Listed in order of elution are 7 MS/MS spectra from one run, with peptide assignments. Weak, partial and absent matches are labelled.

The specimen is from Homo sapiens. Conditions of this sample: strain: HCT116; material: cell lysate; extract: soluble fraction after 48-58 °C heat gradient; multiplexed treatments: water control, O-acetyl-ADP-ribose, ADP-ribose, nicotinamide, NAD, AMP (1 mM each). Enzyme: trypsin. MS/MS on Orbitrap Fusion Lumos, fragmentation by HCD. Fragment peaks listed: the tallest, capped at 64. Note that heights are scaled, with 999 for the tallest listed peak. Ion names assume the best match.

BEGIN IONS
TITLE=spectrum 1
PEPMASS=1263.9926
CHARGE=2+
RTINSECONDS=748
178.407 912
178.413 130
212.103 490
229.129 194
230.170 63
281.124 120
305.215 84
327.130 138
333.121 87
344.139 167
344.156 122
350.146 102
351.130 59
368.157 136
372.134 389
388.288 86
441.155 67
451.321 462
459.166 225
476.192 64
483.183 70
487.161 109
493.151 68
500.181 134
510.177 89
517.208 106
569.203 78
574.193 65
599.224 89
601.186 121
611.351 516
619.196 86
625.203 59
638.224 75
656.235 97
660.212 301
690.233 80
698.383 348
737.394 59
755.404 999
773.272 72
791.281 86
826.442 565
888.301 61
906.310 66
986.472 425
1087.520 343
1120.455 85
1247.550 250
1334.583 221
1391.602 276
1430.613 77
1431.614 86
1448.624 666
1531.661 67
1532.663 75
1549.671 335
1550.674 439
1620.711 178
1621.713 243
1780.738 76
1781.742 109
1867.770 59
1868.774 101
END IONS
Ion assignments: 212.103 -> internal-PN; 305.215 -> cleaved tag; 327.130 -> internal-DPN; 333.121 -> internal-C(cam)AT; 372.134 -> internal-PNC(cam); 451.321 -> y1; 459.166 -> internal-PNC(cam)S; 487.161 -> internal-DPNC(cam); 493.151 -> internal-C(cam)TC(cam)A; 500.181 -> b4; 611.351 -> y2; 619.196 -> internal-PNC(cam)SC(cam); 660.212 -> b5; 690.233 -> internal-PNC(cam)SC(cam)A; 698.383 -> y3; 737.394 -> y4-H2O; 755.404 -> y4; 826.442 -> y5; 986.472 -> y6; 1087.520 -> y7; 1247.550 -> y8; 1334.583 -> y9; 1391.602 -> y10; 1430.613 -> y11-H2O; 1431.614 -> y11-H2O isotope; 1448.624 -> y11; 1531.661 -> y12-H2O; 1532.663 -> y12-H2O isotope; 1549.671 -> y12; 1550.674 -> y12 isotope; 1620.711 -> y13; 1621.713 -> y13 isotope; 1780.738 -> y14; 1781.742 -> y14 isotope; 1867.770 -> y15; 1868.774 -> y15 isotope
Potential peptides:
- (ac)-MDPNC(cam)SC(cam)ATGGSC(cam)TC(cam)AGSC(cam)K(tmtpro): 0.99

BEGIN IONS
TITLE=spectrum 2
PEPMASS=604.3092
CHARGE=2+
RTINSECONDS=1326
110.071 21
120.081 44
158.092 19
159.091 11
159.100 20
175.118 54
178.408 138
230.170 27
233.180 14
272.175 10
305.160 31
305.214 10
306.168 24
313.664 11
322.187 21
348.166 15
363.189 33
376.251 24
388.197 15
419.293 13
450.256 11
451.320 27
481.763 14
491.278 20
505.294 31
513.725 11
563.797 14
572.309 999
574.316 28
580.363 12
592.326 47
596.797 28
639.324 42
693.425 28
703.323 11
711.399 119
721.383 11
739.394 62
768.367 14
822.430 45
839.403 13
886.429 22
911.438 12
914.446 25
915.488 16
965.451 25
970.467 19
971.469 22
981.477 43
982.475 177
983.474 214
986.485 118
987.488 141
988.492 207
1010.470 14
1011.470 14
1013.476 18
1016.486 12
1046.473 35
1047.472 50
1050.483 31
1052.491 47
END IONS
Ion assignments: 120.081 -> imm. F; 158.092 -> y1-NH3; 175.118 -> y1; 305.160 -> y2-NH3; 305.214 -> cleaved tag; 322.187 -> y2; 376.251 -> b1; 505.294 -> b2; 572.309 -> precursor-CH4SO++; 574.316 -> b3-H2O; 592.326 -> b3; 639.324 -> y5-CH4SO; 703.323 -> y5; 711.399 -> a4; 721.383 -> b4-H2O; 739.394 -> b4; 768.367 -> y6-CH4SO; 822.430 -> b5-CH4SO; 886.429 -> b5
Potential peptides:
- (tmtpro)-AESFM(ox)FR: 0.90

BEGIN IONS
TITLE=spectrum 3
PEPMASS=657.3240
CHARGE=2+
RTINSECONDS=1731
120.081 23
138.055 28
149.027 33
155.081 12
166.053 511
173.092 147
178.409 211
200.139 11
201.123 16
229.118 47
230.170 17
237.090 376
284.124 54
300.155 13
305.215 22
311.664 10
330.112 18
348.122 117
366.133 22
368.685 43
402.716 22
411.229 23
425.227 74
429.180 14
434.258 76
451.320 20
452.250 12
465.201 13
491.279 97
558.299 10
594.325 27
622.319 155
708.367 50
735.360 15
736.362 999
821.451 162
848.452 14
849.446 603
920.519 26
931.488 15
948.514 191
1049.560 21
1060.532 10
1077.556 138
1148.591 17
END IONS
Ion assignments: nothing assigned
Potential peptides: unknown

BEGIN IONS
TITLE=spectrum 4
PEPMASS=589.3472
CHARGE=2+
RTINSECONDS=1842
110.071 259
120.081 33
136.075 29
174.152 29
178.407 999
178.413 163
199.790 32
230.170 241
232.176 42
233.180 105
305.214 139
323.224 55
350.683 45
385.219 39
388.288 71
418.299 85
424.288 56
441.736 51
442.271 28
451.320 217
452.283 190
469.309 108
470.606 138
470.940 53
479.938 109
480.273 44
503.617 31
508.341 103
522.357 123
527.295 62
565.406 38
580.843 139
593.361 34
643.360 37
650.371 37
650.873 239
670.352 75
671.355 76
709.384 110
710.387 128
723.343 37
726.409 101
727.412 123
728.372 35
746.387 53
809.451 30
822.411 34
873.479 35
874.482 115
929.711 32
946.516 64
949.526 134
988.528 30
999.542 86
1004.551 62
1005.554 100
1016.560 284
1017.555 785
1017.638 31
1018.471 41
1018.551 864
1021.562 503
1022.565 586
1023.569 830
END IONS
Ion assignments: nothing assigned
Potential peptides: unknown

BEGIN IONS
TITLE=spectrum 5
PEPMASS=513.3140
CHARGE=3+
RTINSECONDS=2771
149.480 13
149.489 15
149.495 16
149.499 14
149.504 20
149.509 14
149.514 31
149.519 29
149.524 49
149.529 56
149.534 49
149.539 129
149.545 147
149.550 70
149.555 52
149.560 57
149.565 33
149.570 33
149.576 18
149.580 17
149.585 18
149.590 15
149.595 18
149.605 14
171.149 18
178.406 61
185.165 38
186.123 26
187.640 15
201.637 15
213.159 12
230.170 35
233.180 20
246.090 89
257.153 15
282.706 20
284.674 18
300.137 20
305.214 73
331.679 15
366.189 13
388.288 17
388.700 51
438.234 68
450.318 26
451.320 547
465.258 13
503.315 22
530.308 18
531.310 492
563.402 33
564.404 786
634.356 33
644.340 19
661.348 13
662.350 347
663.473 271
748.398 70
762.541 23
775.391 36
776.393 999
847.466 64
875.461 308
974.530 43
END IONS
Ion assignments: nothing assigned
Potential peptides: none found

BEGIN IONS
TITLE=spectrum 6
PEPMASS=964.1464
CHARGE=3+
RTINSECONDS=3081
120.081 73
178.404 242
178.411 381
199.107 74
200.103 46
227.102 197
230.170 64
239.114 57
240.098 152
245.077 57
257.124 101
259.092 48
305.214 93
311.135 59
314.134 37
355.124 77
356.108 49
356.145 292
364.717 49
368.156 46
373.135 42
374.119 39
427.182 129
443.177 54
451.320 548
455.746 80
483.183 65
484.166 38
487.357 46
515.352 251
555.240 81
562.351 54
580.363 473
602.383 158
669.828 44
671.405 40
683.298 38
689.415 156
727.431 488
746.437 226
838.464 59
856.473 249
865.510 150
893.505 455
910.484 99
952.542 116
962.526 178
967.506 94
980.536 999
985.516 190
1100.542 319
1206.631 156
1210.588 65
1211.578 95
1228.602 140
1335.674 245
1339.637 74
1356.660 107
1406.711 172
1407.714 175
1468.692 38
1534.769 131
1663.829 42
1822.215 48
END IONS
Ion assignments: nothing assigned
Potential peptides: not identified

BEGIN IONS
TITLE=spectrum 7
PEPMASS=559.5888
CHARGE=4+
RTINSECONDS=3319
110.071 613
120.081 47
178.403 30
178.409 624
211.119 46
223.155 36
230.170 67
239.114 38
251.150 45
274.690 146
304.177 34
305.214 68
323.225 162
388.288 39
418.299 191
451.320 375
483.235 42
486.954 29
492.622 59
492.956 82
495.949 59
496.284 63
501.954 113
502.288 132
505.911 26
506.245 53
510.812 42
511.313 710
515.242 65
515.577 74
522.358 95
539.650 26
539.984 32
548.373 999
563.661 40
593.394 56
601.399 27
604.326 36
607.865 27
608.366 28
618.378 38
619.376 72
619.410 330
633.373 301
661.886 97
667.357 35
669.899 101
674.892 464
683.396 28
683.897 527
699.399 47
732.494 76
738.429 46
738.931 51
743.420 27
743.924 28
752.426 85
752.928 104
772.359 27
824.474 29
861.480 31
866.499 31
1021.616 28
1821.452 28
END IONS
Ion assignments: nothing assigned
Potential peptides: no peptide assigned